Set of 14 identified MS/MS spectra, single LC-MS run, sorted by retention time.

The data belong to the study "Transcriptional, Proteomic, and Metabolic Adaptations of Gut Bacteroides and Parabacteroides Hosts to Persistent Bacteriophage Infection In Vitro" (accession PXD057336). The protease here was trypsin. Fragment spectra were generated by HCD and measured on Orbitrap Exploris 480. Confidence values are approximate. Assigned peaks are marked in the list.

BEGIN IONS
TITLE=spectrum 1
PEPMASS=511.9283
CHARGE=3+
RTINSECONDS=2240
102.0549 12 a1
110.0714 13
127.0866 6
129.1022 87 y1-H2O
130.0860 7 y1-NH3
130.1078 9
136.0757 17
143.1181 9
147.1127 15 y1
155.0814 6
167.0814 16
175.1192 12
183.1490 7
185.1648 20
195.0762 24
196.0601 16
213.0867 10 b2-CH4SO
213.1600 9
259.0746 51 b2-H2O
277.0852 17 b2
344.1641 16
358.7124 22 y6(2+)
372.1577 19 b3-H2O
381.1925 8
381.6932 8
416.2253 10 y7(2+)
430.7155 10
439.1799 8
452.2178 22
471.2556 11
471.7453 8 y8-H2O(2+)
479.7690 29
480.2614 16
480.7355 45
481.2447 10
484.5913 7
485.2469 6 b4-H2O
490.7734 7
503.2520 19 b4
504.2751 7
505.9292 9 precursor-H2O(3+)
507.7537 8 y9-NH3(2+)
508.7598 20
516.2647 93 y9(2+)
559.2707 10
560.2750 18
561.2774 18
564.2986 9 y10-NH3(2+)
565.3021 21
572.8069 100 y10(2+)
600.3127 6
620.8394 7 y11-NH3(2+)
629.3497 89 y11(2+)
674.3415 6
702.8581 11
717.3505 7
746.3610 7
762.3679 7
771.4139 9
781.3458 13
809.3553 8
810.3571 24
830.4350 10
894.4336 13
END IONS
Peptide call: EM(ox)ILAEDAEGRRK
Assignment confidence: 99%
Other contenders: nothing close
Precursor mass error: +0.9 ppm
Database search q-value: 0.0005
Measured neutral mass: 1532.763 Da

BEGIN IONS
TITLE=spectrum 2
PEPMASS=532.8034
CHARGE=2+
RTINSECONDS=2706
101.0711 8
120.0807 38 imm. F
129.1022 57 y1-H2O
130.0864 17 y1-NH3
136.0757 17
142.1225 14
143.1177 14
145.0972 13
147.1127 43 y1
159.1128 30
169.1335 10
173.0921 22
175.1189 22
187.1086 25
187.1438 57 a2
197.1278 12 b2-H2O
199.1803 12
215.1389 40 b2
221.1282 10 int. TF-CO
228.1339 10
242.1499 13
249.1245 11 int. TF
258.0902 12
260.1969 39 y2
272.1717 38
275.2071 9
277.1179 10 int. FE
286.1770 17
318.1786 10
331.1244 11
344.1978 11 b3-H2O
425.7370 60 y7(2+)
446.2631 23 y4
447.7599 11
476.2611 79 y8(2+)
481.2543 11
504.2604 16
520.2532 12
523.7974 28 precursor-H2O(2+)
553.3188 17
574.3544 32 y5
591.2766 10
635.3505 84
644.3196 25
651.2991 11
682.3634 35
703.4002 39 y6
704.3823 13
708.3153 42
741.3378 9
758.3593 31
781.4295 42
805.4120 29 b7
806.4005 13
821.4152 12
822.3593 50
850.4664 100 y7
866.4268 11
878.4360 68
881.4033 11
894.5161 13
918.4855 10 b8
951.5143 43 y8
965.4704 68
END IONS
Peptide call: LTFEKGELK
Assignment confidence: 99%
Other contenders: nothing close
Precursor mass error: +0.8 ppm
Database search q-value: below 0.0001
Measured neutral mass: 1063.592 Da
Likely co-fragmented peptide: AGLNGM(ox)TMPR, charge 2, m/z 532.25; its peaks: y1 175.12, b3 242.15, y2 272.17, y4 504.26, y5 651.30, y6 708.32, y7 822.36

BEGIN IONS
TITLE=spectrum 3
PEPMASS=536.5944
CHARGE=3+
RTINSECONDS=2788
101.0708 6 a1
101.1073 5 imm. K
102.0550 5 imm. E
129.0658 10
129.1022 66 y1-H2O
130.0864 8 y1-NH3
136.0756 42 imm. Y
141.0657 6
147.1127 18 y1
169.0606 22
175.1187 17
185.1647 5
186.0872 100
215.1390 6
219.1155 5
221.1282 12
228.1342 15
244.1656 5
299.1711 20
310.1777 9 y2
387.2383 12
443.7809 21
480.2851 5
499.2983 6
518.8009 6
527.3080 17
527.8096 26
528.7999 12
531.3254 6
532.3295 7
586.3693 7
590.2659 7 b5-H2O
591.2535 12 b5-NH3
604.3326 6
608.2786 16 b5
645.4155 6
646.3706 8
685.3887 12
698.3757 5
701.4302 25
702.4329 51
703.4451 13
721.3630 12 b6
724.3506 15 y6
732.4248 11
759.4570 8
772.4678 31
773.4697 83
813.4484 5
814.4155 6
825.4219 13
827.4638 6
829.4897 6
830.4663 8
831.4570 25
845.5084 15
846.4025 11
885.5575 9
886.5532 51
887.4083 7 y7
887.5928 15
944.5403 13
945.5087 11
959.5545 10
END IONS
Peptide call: QHVNELYSTPEYK
Assignment confidence: 90%
Other contenders: nothing close
Precursor mass error: -0.8 ppm
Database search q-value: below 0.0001
Measured neutral mass: 1606.761 Da
Likely co-fragmented peptide: KINLTDQLK, charge 2, m/z 536.82; its peaks: y5 604.33, b6 685.39, b7 813.45, y7 831.46, y8 944.54

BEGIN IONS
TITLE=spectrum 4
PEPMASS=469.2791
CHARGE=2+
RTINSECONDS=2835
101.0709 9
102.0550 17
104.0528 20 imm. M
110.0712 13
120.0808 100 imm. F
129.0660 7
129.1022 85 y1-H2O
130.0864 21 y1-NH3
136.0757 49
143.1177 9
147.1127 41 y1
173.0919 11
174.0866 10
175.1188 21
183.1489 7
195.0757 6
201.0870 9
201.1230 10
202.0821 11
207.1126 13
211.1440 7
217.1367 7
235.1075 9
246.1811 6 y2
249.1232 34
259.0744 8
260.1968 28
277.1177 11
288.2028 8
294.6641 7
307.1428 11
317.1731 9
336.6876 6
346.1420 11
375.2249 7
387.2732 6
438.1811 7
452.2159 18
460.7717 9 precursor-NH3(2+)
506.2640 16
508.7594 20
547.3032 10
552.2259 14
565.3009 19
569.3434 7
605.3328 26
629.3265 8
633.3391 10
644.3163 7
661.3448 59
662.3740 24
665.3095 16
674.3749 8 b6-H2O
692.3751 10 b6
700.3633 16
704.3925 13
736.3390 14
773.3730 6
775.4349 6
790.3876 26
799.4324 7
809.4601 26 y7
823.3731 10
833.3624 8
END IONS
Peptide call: KFMATLVK
Assignment confidence: 90%
Other contenders: nothing close
Precursor mass error: -3.2 ppm
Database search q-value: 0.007
Measured neutral mass: 936.544 Da

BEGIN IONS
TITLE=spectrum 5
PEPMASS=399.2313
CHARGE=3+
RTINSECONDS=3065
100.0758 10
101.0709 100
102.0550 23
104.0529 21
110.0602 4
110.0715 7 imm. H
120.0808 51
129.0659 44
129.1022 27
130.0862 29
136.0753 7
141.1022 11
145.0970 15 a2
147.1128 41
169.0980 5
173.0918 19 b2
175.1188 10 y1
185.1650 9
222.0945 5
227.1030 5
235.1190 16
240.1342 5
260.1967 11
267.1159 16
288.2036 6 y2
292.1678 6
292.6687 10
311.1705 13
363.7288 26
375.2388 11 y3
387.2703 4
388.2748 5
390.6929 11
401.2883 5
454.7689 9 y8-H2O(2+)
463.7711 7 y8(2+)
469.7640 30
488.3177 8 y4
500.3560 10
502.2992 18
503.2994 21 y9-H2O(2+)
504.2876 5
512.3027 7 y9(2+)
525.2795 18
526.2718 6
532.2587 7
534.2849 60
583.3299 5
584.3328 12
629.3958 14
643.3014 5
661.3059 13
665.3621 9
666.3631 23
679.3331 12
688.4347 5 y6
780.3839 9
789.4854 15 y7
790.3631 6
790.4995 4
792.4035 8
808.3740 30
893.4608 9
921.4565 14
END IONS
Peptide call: ATPHTSILSLR
Assignment confidence: 90%
Other contenders: nothing close
Precursor mass error: -0.0 ppm
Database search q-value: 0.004
Measured neutral mass: 1194.672 Da

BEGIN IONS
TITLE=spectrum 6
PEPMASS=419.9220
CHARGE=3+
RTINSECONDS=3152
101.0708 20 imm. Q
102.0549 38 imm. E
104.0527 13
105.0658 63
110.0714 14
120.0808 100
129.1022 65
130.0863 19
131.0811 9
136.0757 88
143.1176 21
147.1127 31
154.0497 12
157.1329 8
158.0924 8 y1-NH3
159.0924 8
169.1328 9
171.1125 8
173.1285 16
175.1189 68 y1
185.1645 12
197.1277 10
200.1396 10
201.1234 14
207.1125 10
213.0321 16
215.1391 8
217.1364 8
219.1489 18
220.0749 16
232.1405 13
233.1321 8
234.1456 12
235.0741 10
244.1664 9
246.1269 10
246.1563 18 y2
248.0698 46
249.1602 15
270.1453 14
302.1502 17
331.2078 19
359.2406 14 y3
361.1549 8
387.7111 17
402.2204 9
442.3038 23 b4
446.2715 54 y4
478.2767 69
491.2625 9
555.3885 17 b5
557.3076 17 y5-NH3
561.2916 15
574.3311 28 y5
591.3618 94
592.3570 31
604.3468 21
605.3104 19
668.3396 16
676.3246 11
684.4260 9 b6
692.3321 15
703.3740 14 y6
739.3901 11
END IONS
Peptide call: KITVLEQSLAR
Assignment confidence: 99%
Other contenders: nothing close
Precursor mass error: -0.8 ppm
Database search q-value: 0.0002
Measured neutral mass: 1256.744 Da
Likely co-fragmented peptide: SC(cam)LFVGR, charge 2, m/z 419.72; its peaks: y2 232.14, b2 248.07, y3 331.21, b3 361.15, y4 478.28, y5 591.36

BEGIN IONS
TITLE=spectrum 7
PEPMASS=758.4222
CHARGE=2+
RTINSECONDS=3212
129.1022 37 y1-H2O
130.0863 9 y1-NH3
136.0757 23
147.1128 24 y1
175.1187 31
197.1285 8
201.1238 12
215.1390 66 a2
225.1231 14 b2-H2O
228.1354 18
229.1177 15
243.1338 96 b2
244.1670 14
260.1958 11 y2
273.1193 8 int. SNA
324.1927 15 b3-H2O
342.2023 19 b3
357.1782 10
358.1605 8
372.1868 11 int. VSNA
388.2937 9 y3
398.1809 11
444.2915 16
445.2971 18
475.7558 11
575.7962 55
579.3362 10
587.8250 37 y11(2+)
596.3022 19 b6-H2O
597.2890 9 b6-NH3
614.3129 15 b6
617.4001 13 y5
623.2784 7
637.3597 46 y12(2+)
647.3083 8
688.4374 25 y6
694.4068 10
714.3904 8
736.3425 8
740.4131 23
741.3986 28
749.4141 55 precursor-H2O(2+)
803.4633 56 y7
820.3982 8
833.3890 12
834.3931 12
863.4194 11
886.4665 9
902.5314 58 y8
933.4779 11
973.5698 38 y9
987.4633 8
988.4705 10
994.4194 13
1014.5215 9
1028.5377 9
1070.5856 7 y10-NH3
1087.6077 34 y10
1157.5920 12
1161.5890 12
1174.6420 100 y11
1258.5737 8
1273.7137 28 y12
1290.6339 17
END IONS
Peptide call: ELVSNAVDATQKLK
Assignment confidence: 99%
Other contenders: nothing close
Precursor mass error: -0.4 ppm
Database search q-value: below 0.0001
Measured neutral mass: 1514.830 Da
Likely co-fragmented peptide: VQEFQQQADSLPK, charge 2, m/z 759.38; its peaks: b2 228.14, y2 244.17, b3 357.18, y8 886.47, y9 1014.52, y10 1161.59, y11 1290.63

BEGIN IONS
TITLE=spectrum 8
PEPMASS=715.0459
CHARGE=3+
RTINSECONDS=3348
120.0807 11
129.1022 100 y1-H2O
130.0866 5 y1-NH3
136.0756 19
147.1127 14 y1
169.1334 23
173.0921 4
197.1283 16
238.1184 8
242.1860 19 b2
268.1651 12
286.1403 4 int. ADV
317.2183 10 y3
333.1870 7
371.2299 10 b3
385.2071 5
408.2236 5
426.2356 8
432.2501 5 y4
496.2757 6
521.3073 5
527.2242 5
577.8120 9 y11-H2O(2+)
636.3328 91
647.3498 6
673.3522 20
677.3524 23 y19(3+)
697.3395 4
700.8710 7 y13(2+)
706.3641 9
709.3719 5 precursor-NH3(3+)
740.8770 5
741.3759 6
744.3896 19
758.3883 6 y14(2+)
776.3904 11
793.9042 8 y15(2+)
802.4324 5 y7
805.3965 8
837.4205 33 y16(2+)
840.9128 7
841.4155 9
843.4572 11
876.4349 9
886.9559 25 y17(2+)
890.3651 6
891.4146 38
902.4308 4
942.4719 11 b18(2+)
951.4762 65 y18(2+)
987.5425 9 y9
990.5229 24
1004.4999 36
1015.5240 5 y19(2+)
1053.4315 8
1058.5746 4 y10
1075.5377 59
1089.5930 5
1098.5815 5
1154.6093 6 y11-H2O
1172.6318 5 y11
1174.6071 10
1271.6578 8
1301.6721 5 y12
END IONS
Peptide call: LKEVSADVENAGKQEIDGLK
Assignment confidence: 99%
Other contenders: nothing close
Precursor mass error: -0.4 ppm
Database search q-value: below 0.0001
Measured neutral mass: 2142.116 Da
Likely co-fragmented peptide: VSGM(ox)AAEGGNYVFVAPDKEGK, charge 3, m/z 714.68; its peaks: y6 673.35, y7 744.39, y8 843.46, b10 890.37, y9 990.52, b11 1053.43, y10 1089.59

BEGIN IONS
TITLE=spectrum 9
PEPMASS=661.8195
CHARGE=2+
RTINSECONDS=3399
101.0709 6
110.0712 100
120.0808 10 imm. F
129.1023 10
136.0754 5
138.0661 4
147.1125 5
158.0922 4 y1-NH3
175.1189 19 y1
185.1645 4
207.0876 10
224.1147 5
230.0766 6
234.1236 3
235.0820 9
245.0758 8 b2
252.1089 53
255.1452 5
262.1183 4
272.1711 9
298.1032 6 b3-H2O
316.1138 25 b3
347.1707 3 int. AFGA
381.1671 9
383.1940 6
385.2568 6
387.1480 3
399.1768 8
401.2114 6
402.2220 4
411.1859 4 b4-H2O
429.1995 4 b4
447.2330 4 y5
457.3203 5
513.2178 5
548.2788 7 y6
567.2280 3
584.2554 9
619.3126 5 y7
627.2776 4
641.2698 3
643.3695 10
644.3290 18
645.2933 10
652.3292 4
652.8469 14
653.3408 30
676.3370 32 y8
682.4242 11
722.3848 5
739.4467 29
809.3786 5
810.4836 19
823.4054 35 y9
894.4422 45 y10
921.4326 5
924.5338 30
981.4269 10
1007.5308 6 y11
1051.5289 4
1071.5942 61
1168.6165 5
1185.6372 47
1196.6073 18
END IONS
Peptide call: EDAIAFGATGGTGR
Assignment confidence: 99%
Other contenders: nothing close
Precursor mass error: -1.4 ppm
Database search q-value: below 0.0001
Protein match: NADH-quinone oxidoreductase subunit C/D (nuoC, A0A139LF02)
Measured neutral mass: 1321.624 Da
Likely co-fragmented peptide: HNFNAGPSILPR, charge 2, m/z 661.85; its peaks: b2 252.11, y2 272.17, y3 385.26, b3 399.18, b4 513.22, b5 584.26, y6 682.42, y7 739.45, y8 810.48, b10 1051.53, y10 1071.59, y11 1185.64

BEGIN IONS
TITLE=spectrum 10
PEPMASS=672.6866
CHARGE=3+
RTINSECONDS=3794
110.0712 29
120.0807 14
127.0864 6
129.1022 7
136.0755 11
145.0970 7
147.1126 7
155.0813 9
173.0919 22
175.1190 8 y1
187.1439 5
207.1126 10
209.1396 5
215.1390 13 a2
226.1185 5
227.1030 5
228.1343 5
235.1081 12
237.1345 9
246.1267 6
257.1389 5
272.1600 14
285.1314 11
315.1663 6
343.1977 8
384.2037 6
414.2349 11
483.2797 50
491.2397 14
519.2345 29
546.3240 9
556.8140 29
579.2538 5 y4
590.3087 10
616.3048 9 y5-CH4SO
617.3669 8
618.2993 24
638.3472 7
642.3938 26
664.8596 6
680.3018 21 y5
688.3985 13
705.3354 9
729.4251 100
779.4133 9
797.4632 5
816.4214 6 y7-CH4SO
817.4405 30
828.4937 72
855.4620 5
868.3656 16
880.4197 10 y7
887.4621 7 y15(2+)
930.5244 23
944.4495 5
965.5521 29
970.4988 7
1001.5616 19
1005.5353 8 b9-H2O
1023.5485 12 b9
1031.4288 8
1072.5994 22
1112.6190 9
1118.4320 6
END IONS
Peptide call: ELTSRPLPEITVTQEM(ox)R
Assignment confidence: 90%
Other contenders: nothing close
Precursor mass error: +1.1 ppm
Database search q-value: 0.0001
Measured neutral mass: 2015.038 Da
Likely co-fragmented peptide: TAVAAIEAAGGSVVK, charge 2, m/z 672.38; its peaks: y1 147.11, b2 173.09, b3 272.16, b4 343.20, b5 414.23, y6 546.32, y8 688.40, y9 817.44, b10 855.46, y10 930.52, y11 1001.56, y12 1072.60

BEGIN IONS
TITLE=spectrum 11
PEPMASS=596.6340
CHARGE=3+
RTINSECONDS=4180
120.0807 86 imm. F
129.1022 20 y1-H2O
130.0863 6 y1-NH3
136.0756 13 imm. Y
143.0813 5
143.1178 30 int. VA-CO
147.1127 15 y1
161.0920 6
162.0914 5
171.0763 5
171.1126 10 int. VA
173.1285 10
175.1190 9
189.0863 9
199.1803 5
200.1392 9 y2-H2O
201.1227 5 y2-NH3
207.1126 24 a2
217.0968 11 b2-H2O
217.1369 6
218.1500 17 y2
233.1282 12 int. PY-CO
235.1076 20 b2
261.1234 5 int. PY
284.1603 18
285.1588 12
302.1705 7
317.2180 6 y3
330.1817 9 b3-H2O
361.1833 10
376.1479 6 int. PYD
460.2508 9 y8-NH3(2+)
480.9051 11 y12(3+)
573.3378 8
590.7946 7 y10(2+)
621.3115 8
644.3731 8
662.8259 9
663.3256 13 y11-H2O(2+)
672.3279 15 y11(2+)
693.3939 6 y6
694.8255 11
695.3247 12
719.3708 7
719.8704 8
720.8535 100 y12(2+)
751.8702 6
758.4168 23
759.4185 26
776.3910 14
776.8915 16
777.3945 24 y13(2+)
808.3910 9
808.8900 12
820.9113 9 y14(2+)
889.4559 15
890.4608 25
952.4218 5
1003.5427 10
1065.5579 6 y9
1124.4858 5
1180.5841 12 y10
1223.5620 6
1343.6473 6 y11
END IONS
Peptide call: FSLPYDEDKYNVVAK
Assignment confidence: 99%
Other contenders: nothing close
Precursor mass error: +1.3 ppm
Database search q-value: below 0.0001
Measured neutral mass: 1786.880 Da
Likely co-fragmented peptide: STLMNALVGER, charge 2, m/z 595.81; its peaks: y1 175.12, b2 189.09, b3 302.17, y3 361.18, y5 573.34, y6 644.37, y7 758.42, y8 889.46

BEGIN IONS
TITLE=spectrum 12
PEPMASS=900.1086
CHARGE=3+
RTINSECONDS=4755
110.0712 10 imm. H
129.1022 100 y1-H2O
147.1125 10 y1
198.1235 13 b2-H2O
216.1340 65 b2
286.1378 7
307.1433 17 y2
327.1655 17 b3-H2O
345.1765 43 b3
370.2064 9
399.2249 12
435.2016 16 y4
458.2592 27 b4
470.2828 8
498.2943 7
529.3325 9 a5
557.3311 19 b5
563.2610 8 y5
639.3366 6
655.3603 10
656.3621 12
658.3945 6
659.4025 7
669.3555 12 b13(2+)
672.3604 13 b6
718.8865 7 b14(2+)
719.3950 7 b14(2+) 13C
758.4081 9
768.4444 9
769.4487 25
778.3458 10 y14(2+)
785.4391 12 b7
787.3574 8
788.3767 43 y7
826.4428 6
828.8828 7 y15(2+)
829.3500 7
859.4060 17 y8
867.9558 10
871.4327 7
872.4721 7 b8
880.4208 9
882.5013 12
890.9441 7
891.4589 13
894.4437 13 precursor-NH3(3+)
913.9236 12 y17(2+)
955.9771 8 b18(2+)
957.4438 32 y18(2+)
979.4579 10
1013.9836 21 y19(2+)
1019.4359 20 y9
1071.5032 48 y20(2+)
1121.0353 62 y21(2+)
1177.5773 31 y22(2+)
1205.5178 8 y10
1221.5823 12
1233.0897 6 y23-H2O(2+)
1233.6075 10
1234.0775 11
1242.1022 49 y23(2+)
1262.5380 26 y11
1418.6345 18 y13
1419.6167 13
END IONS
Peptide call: SKEIVDISGLTHGVGWC(cam)APQQGAC(cam)K
Assignment confidence: 99%
Other contenders: nothing close
Precursor mass error: +1.4 ppm
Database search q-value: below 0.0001
Measured neutral mass: 2697.304 Da

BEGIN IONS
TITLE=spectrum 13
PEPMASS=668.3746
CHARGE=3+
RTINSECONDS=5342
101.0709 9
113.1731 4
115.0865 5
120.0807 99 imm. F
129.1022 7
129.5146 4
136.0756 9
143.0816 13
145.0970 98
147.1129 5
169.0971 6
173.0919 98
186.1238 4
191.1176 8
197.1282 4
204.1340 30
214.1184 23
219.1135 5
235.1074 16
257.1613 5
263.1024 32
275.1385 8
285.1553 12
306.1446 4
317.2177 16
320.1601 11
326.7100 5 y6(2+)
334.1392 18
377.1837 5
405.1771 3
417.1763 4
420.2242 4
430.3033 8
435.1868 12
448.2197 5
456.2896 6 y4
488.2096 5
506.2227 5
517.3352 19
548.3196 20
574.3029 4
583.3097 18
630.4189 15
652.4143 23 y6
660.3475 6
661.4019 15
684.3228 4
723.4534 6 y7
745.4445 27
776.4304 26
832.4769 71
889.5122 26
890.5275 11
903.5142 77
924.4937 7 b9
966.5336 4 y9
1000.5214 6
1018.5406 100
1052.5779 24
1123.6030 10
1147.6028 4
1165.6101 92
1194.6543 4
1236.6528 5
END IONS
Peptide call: FIGHGIGLEINEAPVLAPR
Assignment confidence: 90%
Other contenders: nothing close
Precursor mass error: +1.0 ppm
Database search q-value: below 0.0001
Measured neutral mass: 2002.102 Da
Likely co-fragmented peptide: TAFDASDISLLGK, charge 2, m/z 669.35; its peaks: y1 147.11, b2 173.09, y2 204.13, y3 317.22, b3 320.16, y4 430.30, b4 435.19, b5 506.22, y5 517.34, y6 630.42, y7 745.44, y8 832.48, y9 903.51, y10 1018.54, y11 1165.61, y12 1236.65

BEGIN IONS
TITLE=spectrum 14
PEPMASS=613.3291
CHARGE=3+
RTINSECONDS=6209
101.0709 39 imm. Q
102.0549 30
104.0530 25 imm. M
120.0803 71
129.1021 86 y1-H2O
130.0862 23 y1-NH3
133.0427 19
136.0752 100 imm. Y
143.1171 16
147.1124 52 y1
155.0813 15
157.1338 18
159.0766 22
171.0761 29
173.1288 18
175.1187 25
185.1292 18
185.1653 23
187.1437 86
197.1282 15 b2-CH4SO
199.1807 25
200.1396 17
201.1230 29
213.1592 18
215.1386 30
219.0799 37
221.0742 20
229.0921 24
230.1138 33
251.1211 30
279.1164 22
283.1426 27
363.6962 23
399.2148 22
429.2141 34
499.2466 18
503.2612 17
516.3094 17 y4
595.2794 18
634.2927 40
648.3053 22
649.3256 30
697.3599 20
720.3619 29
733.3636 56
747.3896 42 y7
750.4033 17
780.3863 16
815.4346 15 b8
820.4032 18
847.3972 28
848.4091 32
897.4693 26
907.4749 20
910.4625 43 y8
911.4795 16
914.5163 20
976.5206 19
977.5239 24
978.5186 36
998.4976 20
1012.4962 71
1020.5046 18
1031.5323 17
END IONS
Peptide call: M(ox)LSPVLSALYGSSLQQK
Assignment confidence: 90%
Other contenders: nothing close
Precursor mass error: -0.0 ppm
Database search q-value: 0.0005
Measured neutral mass: 1836.965 Da
Likely co-fragmented peptide: NNLLGNALANIVMANGNK, charge 3, m/z 614.33; its peaks: b2 229.09, y6 634.29, b7 697.36, y7 733.36, y10 1031.53